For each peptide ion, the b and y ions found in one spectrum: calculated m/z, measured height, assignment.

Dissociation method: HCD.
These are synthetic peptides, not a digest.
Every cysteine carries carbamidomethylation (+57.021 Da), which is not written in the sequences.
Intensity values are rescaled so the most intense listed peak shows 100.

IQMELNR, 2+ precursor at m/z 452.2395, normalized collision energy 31
1) 175.119 (I=44) (y1+)
2) 242.150 (I=30) (b2+)
3) 289.162 (I=12) (y2+)
4) 331.668 (I=1) (y5++)
5) 373.190 (I=4) (b3+)
6) 402.246 (I=16) (y3+)
7) 502.233 (I=2) (b4+)
8) 531.289 (I=30) (y4+)
9) 662.329 (I=100) (y5+)
10) 790.388 (I=24) (y6+)

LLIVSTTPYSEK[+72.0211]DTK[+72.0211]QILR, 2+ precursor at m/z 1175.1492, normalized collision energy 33
1) 175.119 (I=15) (y1+)
2) 227.175 (I=62) (b2+)
3) 288.203 (I=6) (y2+)
4) 340.259 (I=35) (b3+)
5) 401.287 (I=6) (y3+)
6) 439.328 (I=7) (b4+)
7) 526.360 (I=2) (b5+)
8) 529.346 (I=6) (y4+)
9) 729.462 (I=4) (y5+)
10) 811.425 (I=9) (y12++)
11) 830.509 (I=20) (y6+)
12) 945.536 (I=8) (y7+)
13) 1145.652 (I=13) (y8+)
14) 1274.695 (I=9) (y9+)
15) 1361.727 (I=18) (y10+)
16) 1524.790 (I=7) (y11+)
17) 1621.843 (I=100) (y12+)
18) 1722.891 (I=14) (y13+)
19) 1823.938 (I=10) (y14+)
20) 1910.971 (I=12) (y15+)

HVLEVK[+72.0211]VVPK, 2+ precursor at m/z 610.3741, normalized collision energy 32
1) 147.113 (I=19) (y1+)
2) 237.135 (I=79) (b2+)
3) 244.166 (I=100) (y2+)
4) 343.234 (I=18) (y3+)
5) 350.219 (I=7) (b3+)
6) 389.727 (I=12) (b6++)
7) 439.261 (I=1) (b7++)
8) 442.302 (I=5) (y4+)
9) 479.261 (I=12) (b4+)
10) 578.330 (I=16) (b5+)
11) 642.419 (I=6) (y5+)
12) 741.487 (I=3) (y6+)
13) 778.446 (I=17) (b6+)
14) 870.529 (I=7) (y7+)
15) 877.514 (I=31) (b7+)
16) 976.583 (I=22) (b8+)
17) 983.614 (I=45) (y8+)
18) 1082.682 (I=16) (y9+)

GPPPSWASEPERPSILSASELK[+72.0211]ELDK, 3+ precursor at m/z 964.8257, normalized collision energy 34
1) 147.113 (I=18) (y1+)
2) 155.081 (I=100) (b2+)
3) 252.134 (I=22) (b3+)
4) 262.140 (I=16) (y2+)
5) 349.187 (I=5) (b4+)
6) 375.224 (I=14) (y3+)
7) 436.219 (I=3) (b5+)
8) 504.266 (I=15) (y4+)
9) 693.336 (I=3) (b7+)
10) 704.383 (I=11) (y5+)
11) 817.467 (I=8) (y6+)
12) 879.486 (I=4) (y15++)
13) 909.410 (I=3) (b9+)
14) 946.509 (I=7) (y7+)
15) 992.534 (I=16) (y17++)
16) 1033.541 (I=10) (y8+)
17) 1038.505 (I=3) (b20++)
18) 1100.571 (I=20) (y19++)
19) 1104.578 (I=6) (y9+)
20) 1136.089 (I=15) (y20++)
21) 1191.610 (I=14) (y10+)
22) 1229.129 (I=13) (y21++)
23) 1272.645 (I=11) (y22++)
24) 1304.694 (I=5) (y11+)
25) 1321.171 (I=56) (y23++)
26) 1369.698 (I=74) (y24++)
27) 1601.863 (I=7) (y14+)
28) 1984.060 (I=4) (y17+)

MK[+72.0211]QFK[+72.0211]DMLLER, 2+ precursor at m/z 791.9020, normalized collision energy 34
1) 175.119 (I=80) (y1+)
2) 304.162 (I=23) (y2+)
3) 332.164 (I=62) (b2+)
4) 417.246 (I=25) (y3+)
5) 460.222 (I=35) (b3+)
6) 530.330 (I=17) (y4+)
7) 661.370 (I=61) (y5+)
8) 726.382 (I=7) (y10++)
9) 776.397 (I=46) (y6+)
10) 976.513 (I=57) (y7+)
11) 1123.582 (I=100) (y8+)
12) 1251.640 (I=94) (y9+)

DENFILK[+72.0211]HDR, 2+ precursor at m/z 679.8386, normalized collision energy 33
1) 175.119 (I=58) (y1+)
2) 245.077 (I=40) (b2+)
3) 290.146 (I=11) (y2+)
4) 359.120 (I=48) (b3+)
5) 370.706 (I=4) (y5++)
6) 427.205 (I=28) (y3+)
7) 427.248 (I=4) (y6++)
8) 500.782 (I=7) (y7++)
9) 506.188 (I=25) (b4+)
10) 557.804 (I=6) (y8++)
11) 619.272 (I=4) (b5+)
12) 622.325 (I=3) (y9++)
13) 627.321 (I=50) (y4+)
14) 740.405 (I=100) (y5+)
15) 853.489 (I=69) (y6+)
16) 1000.557 (I=27) (y7+)
17) 1114.600 (I=18) (y8+)

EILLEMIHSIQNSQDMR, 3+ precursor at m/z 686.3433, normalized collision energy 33
1) 175.119 (I=36) (y1+)
2) 243.134 (I=80) (b2+)
3) 306.159 (I=89) (y2+)
4) 356.218 (I=35) (b3+)
5) 421.186 (I=11) (y3+)
6) 469.302 (I=3) (b4+)
7) 496.235 (I=9) (y8++)
8) 549.245 (I=7) (y4+)
9) 608.280 (I=62) (y10++)
10) 636.277 (I=18) (y5+)
11) 664.822 (I=10) (y11++)
12) 730.343 (I=16) (y12++)
13) 750.320 (I=36) (y6+)
14) 794.864 (I=41) (y13++)
15) 851.406 (I=32) (y14++)
16) 878.378 (I=44) (y7+)
17) 907.948 (I=27) (y15++)
18) 991.463 (I=39) (y8+)
19) 1078.495 (I=100) (y9+)
20) 1215.553 (I=74) (y10+)
21) 1328.638 (I=11) (y11+)
22) 1459.678 (I=4) (y12+)

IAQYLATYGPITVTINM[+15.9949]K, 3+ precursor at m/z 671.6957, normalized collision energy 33
1) 147.113 (I=20) (y1+)
2) 185.128 (I=29) (b2+)
3) 261.141 (I=10) (y4++)
4) 294.148 (I=17) (y2+)
5) 313.187 (I=39) (b3+)
6) 408.191 (I=51) (y3+)
7) 476.250 (I=30) (b4+)
8) 516.792 (I=25) (y9++)
9) 521.275 (I=30) (y4+)
10) 589.334 (I=16) (b5+)
11) 622.323 (I=100) (y5+)
12) 660.372 (I=18) (b6+)
13) 721.391 (I=54) (y6+)
14) 822.439 (I=94) (y7+)
15) 935.523 (I=16) (y8+)
16) 981.504 (I=15) (b9+)
17) 1032.576 (I=24) (y9+)
18) 1089.597 (I=29) (y10+)

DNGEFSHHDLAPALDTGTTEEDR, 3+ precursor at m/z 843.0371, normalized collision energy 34
1) 175.119 (I=38) (y1+)
2) 230.077 (I=16) (b2+)
3) 287.099 (I=10) (b3+)
4) 290.146 (I=14) (y2+)
5) 416.141 (I=9) (b4+)
6) 419.188 (I=12) (y3+)
7) 520.197 (I=41) (b9++)
8) 548.231 (I=14) (y4+)
9) 576.739 (I=26) (b10++)
10) 612.257 (I=50) (b11++)
11) 649.279 (I=17) (y5+)
12) 652.802 (I=24) (y12++)
13) 660.784 (I=15) (b12++)
14) 696.302 (I=13) (b13++)
15) 750.326 (I=27) (y6+)
16) 787.301 (I=8) (b7+)
17) 807.348 (I=72) (y7+)
18) 908.396 (I=85) (y8+)
19) 924.359 (I=11) (b8+)
20) 1023.423 (I=100) (y9+)
21) 1039.386 (I=30) (b9+)
22) 1119.483 (I=4) (b21++)
23) 1136.507 (I=52) (y10+)
24) 1152.470 (I=37) (b10+)
25) 1207.544 (I=31) (y11+)
26) 1223.508 (I=75) (b11+)
27) 1304.596 (I=61) (y12+)
28) 1375.634 (I=9) (y13+)
29) 1391.597 (I=7) (b13+)

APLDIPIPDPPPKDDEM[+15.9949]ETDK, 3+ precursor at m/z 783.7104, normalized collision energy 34
1) 147.113 (I=18) (y1+)
2) 169.097 (I=19) (b2+)
3) 262.140 (I=3) (y2+)
4) 282.181 (I=9) (b3+)
5) 363.187 (I=5) (y3+)
6) 397.208 (I=52) (b4+)
7) 510.292 (I=23) (b5+)
8) 612.258 (I=14) (y10++)
9) 660.785 (I=39) (y11++)
10) 709.311 (I=100) (y12++)
11) 720.429 (I=4) (b7+)
12) 815.351 (I=9) (y14++)
13) 883.335 (I=4) (y7+)
14) 920.419 (I=6) (y16++)
15) 932.509 (I=9) (b9+)
16) 998.362 (I=5) (y8+)
17) 1223.510 (I=18) (y10+)
18) 1320.562 (I=8) (y11+)
19) 1417.615 (I=22) (y12+)

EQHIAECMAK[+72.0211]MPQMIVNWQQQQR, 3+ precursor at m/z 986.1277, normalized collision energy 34
1) 175.119 (I=38) (y1+)
2) 258.108 (I=6) (b2+)
3) 303.178 (I=11) (y2+)
4) 395.167 (I=36) (b3+)
5) 431.236 (I=19) (y3+)
6) 508.251 (I=26) (b4+)
7) 559.295 (I=31) (y4+)
8) 579.289 (I=21) (b5+)
9) 687.353 (I=43) (y5+)
10) 708.331 (I=15) (b6+)
11) 778.394 (I=7) (y12++)
12) 873.433 (I=46) (y6+)
13) 987.476 (I=86) (y7+)
14) 1086.544 (I=100) (y8+)
15) 1199.628 (I=42) (y9+)
16) 1330.668 (I=31) (y10+)
17) 1458.727 (I=11) (y11+)
18) 1555.780 (I=64) (y12+)
19) 1686.820 (I=11) (y13+)

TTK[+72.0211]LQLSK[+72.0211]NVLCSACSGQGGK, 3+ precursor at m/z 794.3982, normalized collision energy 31
1) 131.081 (I=13) (y3++)
2) 147.113 (I=45) (y1+)
3) 195.111 (I=6) (y4++)
4) 203.103 (I=19) (b2+)
5) 204.134 (I=23) (y2+)
6) 261.156 (I=91) (y3+)
7) 322.684 (I=6) (b5++)
8) 389.214 (I=9) (y4+)
9) 403.219 (I=100) (b3+)
10) 446.236 (I=52) (y5+)
11) 516.303 (I=52) (b4+)
12) 522.800 (I=3) (b8++)
13) 533.268 (I=95) (y6+)
14) 579.822 (I=16) (b9++)
15) 629.356 (I=87) (b10++)
16) 644.361 (I=53) (b5+)
17) 669.300 (I=7) (y13++)
18) 693.298 (I=2) (y7+)
19) 757.445 (I=75) (b6+)
20) 765.913 (I=4) (b12++)
21) 844.477 (I=34) (b7+)
22) 844.948 (I=6) (b14++)
23) 869.417 (I=2) (y16++)
24) 924.963 (I=2) (b15++)
25) 1044.594 (I=24) (b8+)
26) 1061.019 (I=2) (b18++)
27) 1089.530 (I=19) (b19++)
28) 1158.636 (I=37) (b9+)
29) 1257.705 (I=39) (b10+)
30) 1337.594 (I=15) (y13+)